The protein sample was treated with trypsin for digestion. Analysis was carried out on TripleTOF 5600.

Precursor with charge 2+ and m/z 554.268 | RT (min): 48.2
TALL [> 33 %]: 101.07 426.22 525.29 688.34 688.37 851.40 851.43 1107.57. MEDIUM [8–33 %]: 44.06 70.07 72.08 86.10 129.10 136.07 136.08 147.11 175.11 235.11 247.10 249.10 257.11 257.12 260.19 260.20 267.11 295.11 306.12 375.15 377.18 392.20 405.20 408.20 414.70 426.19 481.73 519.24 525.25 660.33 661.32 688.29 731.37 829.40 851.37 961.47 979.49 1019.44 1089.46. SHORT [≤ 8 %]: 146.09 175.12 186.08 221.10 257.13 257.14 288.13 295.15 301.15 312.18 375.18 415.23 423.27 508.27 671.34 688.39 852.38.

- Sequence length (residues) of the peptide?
  9 residues in total.

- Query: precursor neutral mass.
  1106.521 Da, from (m/z − 1.00728) × 2.

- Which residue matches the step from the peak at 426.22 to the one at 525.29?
  Gap 99.07: valine (V), residue mass 99.07.

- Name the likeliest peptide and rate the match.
  AGQYYVNHR
How sure: 99%

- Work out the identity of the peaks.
  72.08 immonium V, 101.07 a2, 175.12 y1, 257.12 b3, 295.15 y2-NH3, 312.18 y2, 377.18 internal YVN, 426.22 y3, 481.73 y7-NH3++, 508.27 y4-NH3, 525.29 y4, 671.34 y5-NH3, 688.37 y5, 851.40 y6, 979.49 y7, 1019.44 y8-NH3

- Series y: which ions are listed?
  y1, y2, y3, y4, y5, y6 and y7.

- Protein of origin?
  Small ribosomal subunit protein uS2 (rpsB, A5VJC5, Limosilactobacillus reuteri), residues 87 to 95; it is shared, with other genes numbering 1.

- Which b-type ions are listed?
  b3.